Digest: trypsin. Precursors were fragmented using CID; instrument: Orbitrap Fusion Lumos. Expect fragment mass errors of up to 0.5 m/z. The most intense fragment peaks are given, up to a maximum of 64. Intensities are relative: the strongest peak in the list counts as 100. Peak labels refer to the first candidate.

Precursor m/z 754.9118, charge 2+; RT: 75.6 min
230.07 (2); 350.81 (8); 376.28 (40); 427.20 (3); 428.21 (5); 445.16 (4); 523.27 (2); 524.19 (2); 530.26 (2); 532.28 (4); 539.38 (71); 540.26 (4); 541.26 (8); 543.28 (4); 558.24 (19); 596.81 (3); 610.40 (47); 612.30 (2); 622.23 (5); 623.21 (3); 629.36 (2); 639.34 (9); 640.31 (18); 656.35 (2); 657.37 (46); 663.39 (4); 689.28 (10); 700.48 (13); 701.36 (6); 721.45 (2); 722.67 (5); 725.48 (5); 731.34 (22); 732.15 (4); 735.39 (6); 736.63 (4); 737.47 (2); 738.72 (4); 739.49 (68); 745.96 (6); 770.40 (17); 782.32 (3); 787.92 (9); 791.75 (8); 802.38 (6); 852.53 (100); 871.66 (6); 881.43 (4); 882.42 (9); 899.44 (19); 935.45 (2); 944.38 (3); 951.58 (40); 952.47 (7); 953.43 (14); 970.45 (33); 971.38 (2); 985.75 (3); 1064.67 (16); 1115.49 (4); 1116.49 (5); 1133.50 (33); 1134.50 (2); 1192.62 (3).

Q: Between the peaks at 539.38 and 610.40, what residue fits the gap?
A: The step is 71.02; alanine (A) has residue mass 71.04 and matches it.

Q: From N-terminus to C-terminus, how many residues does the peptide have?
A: 11 residues long.

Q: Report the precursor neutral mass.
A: In daltons, 1507.809, from (m/z − 1.00728) × 2.

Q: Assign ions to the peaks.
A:
376.28,y1
539.38,y2
610.40,y3
739.49,y4
852.53,y5
951.58,y6
1064.67,y7
1192.62,y8
230.07,b2
445.16,b4
558.24,b5
657.37,b6
770.40,b7
899.44,b8
970.45,b9
1133.50,b10
721.45,y4-H2O
427.20,b4-H2O
428.21,b4-NH3
541.26,b5-NH3
639.34,b6-H2O
640.31,b6-NH3
881.43,b8-H2O
882.42,b8-NH3
953.43,b9-NH3
1115.49,b10-H2O
1116.49,b10-NH3
530.26,a5
629.36,a6
745.96,p-H2O++
971.38,b9 isotope
1134.50,b10 isotope

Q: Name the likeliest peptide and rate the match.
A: NDSQLVIEAYK(tmt)
Estimated confidence: 99%

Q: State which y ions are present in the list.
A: y1, y2, y3, y4, y5, y6, y7 and y8.

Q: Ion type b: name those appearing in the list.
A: b2, b4, b5, b6, b7, b8, b9 and b10.

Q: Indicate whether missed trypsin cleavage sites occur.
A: None present.